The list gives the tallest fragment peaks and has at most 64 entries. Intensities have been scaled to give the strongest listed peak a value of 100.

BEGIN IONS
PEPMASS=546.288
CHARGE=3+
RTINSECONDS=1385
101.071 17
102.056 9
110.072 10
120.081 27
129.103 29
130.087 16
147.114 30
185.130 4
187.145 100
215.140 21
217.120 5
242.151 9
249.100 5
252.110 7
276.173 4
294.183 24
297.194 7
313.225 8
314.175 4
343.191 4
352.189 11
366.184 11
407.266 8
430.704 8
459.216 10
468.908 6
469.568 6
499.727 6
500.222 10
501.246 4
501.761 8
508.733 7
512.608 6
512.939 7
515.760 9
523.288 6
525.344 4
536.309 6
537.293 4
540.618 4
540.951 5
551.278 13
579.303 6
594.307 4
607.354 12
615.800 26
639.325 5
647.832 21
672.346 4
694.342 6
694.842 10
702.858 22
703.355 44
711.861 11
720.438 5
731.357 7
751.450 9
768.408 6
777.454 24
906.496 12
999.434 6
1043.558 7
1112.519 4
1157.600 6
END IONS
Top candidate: TLQHNHEGLAELFK
Posterior probability: 99%
Next best: none close
Modifications: none | Chemical formula: C73H113N21O22 | Explained intensity: 82% | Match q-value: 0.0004 | Protein: Predicted Fe-Mo cluster-binding protein, NifX family (SAMN02745219_02248, A0A1M6I8T3) | Order not fixed by the main ion series: none
Marked peaks:
187.145	a2
703.355	y12-NH3^2
147.114	y1
129.103	y1-H2O
120.081	immonium F
615.800	b11^2
294.183	y2
777.454	y7
702.858	y12-H2O^2
647.832	y11^2
215.140	b2
101.071	immonium Q
130.087	y1-NH3
551.278	b10^2
607.354	y5
906.496	y8
366.184	b6^2
711.861	y12^2
110.072	immonium H
459.216	b8^2
515.760	b9^2
242.151	internal LQ
102.056	immonium E
430.704	b7^2
407.266	y3
731.357	b6
512.939	y13^3+i
252.110	internal HN
1043.558	y9
579.303	y10^2
512.608	y13^3
768.408	y13^2
536.309	y4
1157.600	y10
639.325	y11-NH3^2
540.951	prec-NH3^3+i
720.438	y6
540.618	prec-NH3^3
672.346	b12^2
185.130	internal LA
314.175	internal LAE
594.307	b5
276.173	y2-H2O

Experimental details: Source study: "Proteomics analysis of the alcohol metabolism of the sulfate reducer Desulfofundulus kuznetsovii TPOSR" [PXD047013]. The sample analysed here came from Desulfofundulus sp. TPOSR. Recorded for this sample: strain: TPOSR (DSM 110707); genome: GCF_011393055.1; material: cells; time: mid-exponential phase. enzyme=trypsin. Instrument used: Orbitrap Exploris 480. Fragmentation used: HCD.